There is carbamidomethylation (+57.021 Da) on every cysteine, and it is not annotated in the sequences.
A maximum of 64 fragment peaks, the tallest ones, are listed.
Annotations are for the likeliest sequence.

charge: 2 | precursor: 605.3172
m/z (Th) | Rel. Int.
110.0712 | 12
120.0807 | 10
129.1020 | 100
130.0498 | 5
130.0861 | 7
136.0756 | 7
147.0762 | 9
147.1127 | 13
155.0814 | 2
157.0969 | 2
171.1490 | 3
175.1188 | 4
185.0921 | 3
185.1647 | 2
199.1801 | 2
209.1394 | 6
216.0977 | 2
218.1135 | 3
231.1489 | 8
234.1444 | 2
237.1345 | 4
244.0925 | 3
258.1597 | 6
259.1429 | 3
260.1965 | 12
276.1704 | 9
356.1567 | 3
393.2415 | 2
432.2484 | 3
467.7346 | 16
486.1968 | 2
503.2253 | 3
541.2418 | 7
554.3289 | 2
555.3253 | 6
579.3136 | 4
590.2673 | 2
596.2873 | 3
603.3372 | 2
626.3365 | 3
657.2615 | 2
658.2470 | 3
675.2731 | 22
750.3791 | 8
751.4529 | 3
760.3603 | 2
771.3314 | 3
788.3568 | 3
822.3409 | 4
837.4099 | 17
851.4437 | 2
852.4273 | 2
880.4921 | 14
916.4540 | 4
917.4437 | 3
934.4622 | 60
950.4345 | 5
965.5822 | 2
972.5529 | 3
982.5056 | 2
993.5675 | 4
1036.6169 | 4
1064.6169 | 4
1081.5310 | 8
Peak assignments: 147.1127 y1; 260.1965 y2; 432.2484 y4; 579.3136 y5; 750.3791 y7; 837.4099 y8; 934.4622 y9; 467.7346 y9^2; 1081.5310 y10; 276.1704 b2; 259.1429 b5^2; 950.4345 b9; 129.1020 y1-H2O; 130.0861 y1-NH3; 916.4540 y9-H2O; 917.4437 y9-NH3; 258.1597 b2-H2O; 356.1567 int PSGN; 503.2253 int PSGNF; 120.0807 Imm-F
Suggested sequence: KFPSGNFGDIK
How sure: 99%
Chemical formula: C56H84N14O16
Calculated mass: 1208.6190 Da
Explained intensity: 61%
Bonds covered: 9 of 10
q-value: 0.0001
Measured neutral mass: 1208.620 Da
Residues whose order the peaks leave open: G8-D9

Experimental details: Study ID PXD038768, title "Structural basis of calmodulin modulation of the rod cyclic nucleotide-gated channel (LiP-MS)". Species sampled: Bos taurus. The peptides come from proteins digested with trypsin. The fragmentation method was HCD, and the measurements were made on Orbitrap Exploris 480.